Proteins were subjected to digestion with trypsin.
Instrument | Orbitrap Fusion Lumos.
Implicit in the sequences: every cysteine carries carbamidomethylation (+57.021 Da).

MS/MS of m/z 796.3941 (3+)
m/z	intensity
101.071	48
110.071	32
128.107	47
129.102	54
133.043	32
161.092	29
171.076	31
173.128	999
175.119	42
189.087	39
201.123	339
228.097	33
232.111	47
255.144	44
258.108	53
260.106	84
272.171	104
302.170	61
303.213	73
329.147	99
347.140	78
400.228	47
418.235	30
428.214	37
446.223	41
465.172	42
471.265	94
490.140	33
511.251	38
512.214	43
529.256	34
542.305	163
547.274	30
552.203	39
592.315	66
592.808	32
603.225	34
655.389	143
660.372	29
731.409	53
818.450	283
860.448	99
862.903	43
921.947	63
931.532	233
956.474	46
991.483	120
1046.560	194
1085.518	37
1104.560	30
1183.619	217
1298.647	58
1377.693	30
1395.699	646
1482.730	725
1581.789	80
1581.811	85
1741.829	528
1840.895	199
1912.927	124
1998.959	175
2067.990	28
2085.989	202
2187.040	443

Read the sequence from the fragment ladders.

The neutral mass of the precursor (m/z 796.3941, 3+) is 2386.160 Da.

y ladder as read from the C-terminus, with water plus a proton (19.018) as the base:
y1 175.119: +156.101 = R
y2 272.171: +97.052 = P
y3 400.228: +128.057 = Q
y4 471.265: +71.037 = A
y5 542.305: +71.040 = A
y6 655.389: +113.084 = L/I
y7 818.450: +163.061 = Y
y8 931.532: +113.082 = L/I
y9 1046.560: +115.028 = D
y10 1183.619: +137.059 = H
y11 1298.647: +115.028 = D
y12 1395.699: +97.052 = P
y13 1482.730: +87.031 = S
y14 1581.811: +99.081 = V
y15 1741.829: +160.018 = C(+57.02)
y16 1840.895: +99.066 = V
y18 1998.959: +158.064 = a gap that fits A + S, or G + T (order open)
y19 2085.989: +87.030 = S
y20 2187.040: +101.051 = T
Interval from the last y ion to the full peptide (MH+): 200.13 = a gap that fits L/I + S, or T + V (order open)

b ladder, starting at 1.007 for a proton, read from the N-terminus:
b2 201.123: +200.116 = a gap that fits L/I + S, or T + V (order open)
b3 302.170: +101.047 = T
b ion 547.274: +245.104 = an unread stretch

From these steps alone: (200.116 Da)TS(158.064 Da)VCVSPDHDLYLAAQPR. Mass does not tell L from I, so L stands for either.

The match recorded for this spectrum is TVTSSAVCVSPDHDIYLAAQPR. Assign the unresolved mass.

TV accounts for the 200.116 gap (calc. 200.116).
SA accounts for the 158.064 gap (calc. 158.069).
Peptide mass: 2386.159 Da (calculated).

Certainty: 0.99
Peak identities: y1+ 175.119; y2+ 272.171; y3+ 400.228; y4+ 471.265; y5+ 542.305; y6+ 655.389; y7+ 818.450; y8+ 931.532; y9+ 1046.560; y10+ 1183.619; y10++ 592.315; y11+ 1298.647; y12+ 1395.699; y13+ 1482.730; y14+ 1581.811; y15+ 1741.829; y16+ 1840.895; y17++ 956.474; y18+ 1998.959; y19+ 2085.989; y20+ 2187.040; b2+ 201.123; b3+ 302.170; b6+ 547.274; y2-NH3+ 255.144; y12-H2O+ 1377.693; y15-NH3++ 862.903; y19-H2O+ 2067.990; y20-NH3++ 1085.518; b6-H2O+ 529.256; a2+ 173.128; internal TS-CO 161.092; internal TS-H2O 171.076; internal TS 189.087; internal VC-CO 232.111; internal VC 260.106; internal CVS 347.140; internal PDHD 465.172; imm. Q 101.071; imm. H 110.071; imm. C(cam) 133.043